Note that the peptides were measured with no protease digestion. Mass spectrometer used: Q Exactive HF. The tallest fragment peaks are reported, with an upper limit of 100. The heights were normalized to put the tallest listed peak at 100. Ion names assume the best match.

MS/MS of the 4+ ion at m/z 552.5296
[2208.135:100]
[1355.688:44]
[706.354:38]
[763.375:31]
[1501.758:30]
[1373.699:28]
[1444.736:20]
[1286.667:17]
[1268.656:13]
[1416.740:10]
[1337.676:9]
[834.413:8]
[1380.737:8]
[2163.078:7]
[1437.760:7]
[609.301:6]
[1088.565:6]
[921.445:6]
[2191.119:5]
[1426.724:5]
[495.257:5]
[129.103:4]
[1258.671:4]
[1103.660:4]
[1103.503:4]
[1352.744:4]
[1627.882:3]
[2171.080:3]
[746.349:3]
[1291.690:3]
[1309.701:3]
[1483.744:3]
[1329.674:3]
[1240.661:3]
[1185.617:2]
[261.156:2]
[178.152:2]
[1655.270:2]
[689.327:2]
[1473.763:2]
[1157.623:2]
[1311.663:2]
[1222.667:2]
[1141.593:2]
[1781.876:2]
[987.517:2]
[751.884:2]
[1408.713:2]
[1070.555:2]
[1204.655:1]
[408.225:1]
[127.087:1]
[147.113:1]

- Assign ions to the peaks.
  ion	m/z
y1	147.11
y2	261.16
y3	408.23
y4	495.26
y5	609.30
y6	706.35
y7	763.38
y8	834.41
y9	921.45
b8	987.52
b9	1088.57
b10	1185.62
b11	1286.67
b12	1373.70
b13	1444.74
b14	1501.76
y1-H2O	129.10
y6-NH3	689.33
b9-H2O	1070.56
b11-CH4SO	1222.67
b11-H2O	1268.66
b12-CH4SO	1309.70
b12-H2O	1355.69
b13-CH4SO	1380.74
b13-H2O	1426.72
b14-CH4SO	1437.76
b14-H2O	1483.74
b17-H2O	1781.88
a10	1157.62
a11	1258.67
a13	1416.74
a14	1473.76

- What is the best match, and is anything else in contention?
  RM[Oxidation]KNIGRDTPTSAGPNSFNK (99%)

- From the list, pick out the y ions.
  y1, y2, y3, y4, y5, y6, y7, y8 and y9.